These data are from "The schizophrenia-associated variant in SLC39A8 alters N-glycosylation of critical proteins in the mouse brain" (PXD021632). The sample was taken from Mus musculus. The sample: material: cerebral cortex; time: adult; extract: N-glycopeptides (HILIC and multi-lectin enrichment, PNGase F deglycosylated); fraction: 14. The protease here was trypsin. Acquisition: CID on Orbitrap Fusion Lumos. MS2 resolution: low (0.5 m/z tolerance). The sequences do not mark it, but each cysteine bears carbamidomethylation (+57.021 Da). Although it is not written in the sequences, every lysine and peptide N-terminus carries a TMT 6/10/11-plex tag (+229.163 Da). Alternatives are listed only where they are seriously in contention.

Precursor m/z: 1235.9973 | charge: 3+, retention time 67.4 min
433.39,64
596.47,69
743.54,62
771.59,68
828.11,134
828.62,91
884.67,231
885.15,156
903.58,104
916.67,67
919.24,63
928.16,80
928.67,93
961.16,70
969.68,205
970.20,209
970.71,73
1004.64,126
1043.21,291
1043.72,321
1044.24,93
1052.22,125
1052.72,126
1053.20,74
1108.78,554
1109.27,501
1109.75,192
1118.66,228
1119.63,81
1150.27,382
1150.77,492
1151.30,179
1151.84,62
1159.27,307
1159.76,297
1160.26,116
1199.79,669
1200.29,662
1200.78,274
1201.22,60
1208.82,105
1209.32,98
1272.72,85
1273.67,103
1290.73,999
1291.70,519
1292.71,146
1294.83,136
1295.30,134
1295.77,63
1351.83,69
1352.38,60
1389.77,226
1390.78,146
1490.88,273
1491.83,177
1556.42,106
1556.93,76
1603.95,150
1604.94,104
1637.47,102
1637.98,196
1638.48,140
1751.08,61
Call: TEVKPVATEQLLSTFLTVGN[+0.9840]NTCFYGK
Conf.: medium, 80%
Competing matches: TEVKPVATEQLLSTFLTVGNN[+0.9840]TCFYGK - very low, 20%
The peaks do not settle the modification site.
Source protein: Glycosaminoglycan xylosylkinase (Fam20b, Q8VCS3)
Residues: 174-200
Taxon: Mus musculus
Precursor neutral mass: 3704.970 Da
Fragment annotation, assuming the first:
433.39  y2
596.47  y3
743.54  y4
771.59  b10²⁺
828.11  b11²⁺
884.67  b12²⁺
903.58  y5
916.67  b4
919.24  b13-H2O²⁺
928.16  b13²⁺
961.16  y15-H2O²⁺
969.68  b14-H2O²⁺
1004.64  y6
1043.21  b15-H2O²⁺
1052.22  b15²⁺
1108.78  b16²⁺
1118.66  y7
1119.63  y7+i
1150.27  b17-H2O²⁺
1159.27  b17²⁺
1199.79  b18-H2O²⁺
1208.82  b18²⁺
1272.72  y9-H2O
1273.67  y9-NH3
1290.73  y9
1291.70  y9+i
1294.83  b20²⁺
1351.83  b21²⁺
1389.77  y10
1390.78  y10+i
1490.88  y11
1491.83  y11+i
1603.95  y12
1604.94  y12+i
1637.47  b25²⁺